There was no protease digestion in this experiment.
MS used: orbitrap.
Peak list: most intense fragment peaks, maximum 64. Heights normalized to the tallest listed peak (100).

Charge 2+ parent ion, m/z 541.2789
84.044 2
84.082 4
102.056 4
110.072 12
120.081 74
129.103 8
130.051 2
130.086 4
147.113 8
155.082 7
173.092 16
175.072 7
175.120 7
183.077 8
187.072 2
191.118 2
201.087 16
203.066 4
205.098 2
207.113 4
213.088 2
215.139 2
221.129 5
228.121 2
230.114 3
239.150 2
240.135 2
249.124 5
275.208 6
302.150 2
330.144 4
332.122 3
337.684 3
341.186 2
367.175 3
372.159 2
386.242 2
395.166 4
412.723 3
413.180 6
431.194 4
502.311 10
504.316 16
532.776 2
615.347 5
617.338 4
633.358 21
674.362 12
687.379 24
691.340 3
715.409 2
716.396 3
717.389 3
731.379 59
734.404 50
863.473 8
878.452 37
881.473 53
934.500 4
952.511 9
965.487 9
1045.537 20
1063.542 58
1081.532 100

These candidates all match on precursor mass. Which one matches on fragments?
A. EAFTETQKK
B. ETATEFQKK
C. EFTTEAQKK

A

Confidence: very high
Assigned peaks: 84.044 is Imm-E-H2O, 84.082 is Imm-K-NH3, 102.056 is a_1, 120.081 is Imm-F, 129.103 is y_1-H2O, 130.086 is y_1-NH3, 147.113 is y_1, 173.092 is a_2, 183.077 is b_2-H2O, 201.087 is b_2, 221.129 is internal-FT-CO, 230.114 is internal-TQ, 249.124 is internal-FT, 275.208 is y_2, 330.144 is b_3-H2O, 386.242 is y_3-NH3, 431.194 is b_4-H2O, 504.316 is y_4, 615.347 is y_5-H2O, 633.358 is y_5, 716.396 is y_6-H2O, 734.404 is y_6, 881.473 is y_7, 934.500 is y_8-H2O, 952.511 is y_8